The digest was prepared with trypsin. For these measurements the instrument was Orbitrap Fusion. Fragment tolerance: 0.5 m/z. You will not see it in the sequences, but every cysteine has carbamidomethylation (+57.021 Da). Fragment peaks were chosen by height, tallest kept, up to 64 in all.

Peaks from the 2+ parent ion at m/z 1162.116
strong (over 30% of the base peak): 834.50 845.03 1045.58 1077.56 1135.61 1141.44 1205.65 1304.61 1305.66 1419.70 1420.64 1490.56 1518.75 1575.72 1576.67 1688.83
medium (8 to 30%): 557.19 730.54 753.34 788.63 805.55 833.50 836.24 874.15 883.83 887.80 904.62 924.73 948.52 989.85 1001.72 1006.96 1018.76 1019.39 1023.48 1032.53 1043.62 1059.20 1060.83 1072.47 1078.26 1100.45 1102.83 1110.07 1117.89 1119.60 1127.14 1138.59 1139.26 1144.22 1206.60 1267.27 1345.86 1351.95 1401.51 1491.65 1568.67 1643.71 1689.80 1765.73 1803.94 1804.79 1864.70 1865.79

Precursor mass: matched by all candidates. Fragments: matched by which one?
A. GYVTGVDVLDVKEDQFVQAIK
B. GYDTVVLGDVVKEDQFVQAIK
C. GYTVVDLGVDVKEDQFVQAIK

Answer: C, GYTVVDLGVDVKEDQFVQAIK.

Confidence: 99%
Peak assignments:
833.50	y7
948.52	y8
1077.56	y9
1205.65	y10
1304.61	y11
1419.70	y12
1518.75	y13
1575.72	y14
788.63	y14 2+
1688.83	y15
845.03	y15 2+
1803.94	y16
1001.72	y18 2+
1019.39	b10
1490.56	b14
1765.73	b16
1032.53	b19 2+
1100.45	b11-H2O
1206.60	y10 13C
1305.66	y11 13C
1420.64	y12 13C
1491.65	b14 13C
1576.67	y14 13C
1689.80	y15 13C
1804.79	y16 13C